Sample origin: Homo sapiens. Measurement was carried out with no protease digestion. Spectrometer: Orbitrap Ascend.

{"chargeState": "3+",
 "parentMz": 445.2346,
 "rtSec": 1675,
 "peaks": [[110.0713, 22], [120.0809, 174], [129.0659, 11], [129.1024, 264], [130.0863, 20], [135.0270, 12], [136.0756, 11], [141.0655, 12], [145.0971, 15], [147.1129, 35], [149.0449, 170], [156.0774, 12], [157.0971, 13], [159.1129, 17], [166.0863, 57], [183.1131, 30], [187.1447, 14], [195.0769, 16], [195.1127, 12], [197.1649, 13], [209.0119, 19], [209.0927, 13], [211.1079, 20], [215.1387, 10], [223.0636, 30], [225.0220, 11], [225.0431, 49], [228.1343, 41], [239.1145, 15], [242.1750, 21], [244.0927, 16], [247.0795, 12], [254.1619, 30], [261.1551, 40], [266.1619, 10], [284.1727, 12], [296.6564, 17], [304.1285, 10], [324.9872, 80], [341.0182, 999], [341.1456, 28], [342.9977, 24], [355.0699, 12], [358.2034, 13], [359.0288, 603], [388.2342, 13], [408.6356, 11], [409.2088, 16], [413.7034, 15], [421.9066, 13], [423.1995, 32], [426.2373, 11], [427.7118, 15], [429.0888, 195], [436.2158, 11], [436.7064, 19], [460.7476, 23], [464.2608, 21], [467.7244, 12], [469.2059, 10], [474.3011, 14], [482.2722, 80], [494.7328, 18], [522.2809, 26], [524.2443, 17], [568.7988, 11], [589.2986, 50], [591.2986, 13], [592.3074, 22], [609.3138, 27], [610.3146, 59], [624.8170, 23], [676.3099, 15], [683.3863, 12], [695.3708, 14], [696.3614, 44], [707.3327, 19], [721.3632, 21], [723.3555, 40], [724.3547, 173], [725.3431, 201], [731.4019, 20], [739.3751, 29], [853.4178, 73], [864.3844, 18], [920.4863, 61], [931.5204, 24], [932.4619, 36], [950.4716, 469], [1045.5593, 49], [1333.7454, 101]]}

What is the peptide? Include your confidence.
GVLNPNEQPTHK
How sure: 99%
Other contenders: nothing close

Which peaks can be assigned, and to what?
147.1129 [y1], 284.1727 [y2], 482.2722 [y4], 739.3751 [y6], 853.4178 [y7], 950.4716 [y8], 589.2986 [y10 2+], 157.0971 [b2], 130.0863 [y1-NH3], 266.1619 [y2-H2O], 464.2608 [y4-H2O], 721.3632 [y6-H2O], 524.2443 [y9-NH3 2+], 707.3327 [b7-NH3], 129.1024 [a2], 341.1456 [internal-PNE], 469.2059 [internal-PNEQ], 110.0713 [immonium H]

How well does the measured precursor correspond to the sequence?
Error +2.5 ppm vs. calculated m/z 445.2335.

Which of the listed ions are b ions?
b2.

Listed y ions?
y1, y2, y4, y6, y7, y8 and y10.